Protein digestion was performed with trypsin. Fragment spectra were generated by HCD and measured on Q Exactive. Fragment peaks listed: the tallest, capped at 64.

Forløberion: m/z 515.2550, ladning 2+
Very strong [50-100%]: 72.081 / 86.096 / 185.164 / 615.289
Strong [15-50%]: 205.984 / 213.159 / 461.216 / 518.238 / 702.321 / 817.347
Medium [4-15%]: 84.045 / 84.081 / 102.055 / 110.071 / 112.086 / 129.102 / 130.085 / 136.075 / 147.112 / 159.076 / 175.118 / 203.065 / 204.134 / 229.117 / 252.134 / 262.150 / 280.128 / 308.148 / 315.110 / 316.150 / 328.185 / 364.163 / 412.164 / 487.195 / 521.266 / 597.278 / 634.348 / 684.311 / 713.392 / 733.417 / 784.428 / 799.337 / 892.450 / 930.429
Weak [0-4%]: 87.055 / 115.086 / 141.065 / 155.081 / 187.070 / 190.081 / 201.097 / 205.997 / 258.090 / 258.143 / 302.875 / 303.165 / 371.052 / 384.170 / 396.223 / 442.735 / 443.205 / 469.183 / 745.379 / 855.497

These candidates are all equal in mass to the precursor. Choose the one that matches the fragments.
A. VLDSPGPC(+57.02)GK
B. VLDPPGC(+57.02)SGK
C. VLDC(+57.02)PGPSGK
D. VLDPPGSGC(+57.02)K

Choice A, VLDSPGPC(+57.02)GK. The matched b and y ions number 12 for A, 7 for B, 7 for C and 7 for D.

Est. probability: 0.99
Matched peaks: 185.164: a2, 72.081: immonium V, 615.289: y6, 86.096: immonium L/I, 817.347: y8, 213.159: b2, 461.216: y4, 702.321: y7, 518.238: y5, 84.081: immonium K-NH3, 328.185: b3, 129.102: y1-H2O, 147.112: y1, 930.429: y9, 799.337: y8-H2O, 130.085: y1-NH3, 308.148: y6^2+, 229.117: internal LD, 412.164: internal PGPC(+57.02), 684.311: y7-H2O, 203.065: internal DS, 252.134: internal PGP, 204.134: y2, 364.163: y3, 315.110: internal GPC(+57.02), 316.150: internal LDS, 258.090: internal PC(+57.02), 469.183: internal PGPC(+57.02)G, 443.205: y4-H2O, 155.081: internal PG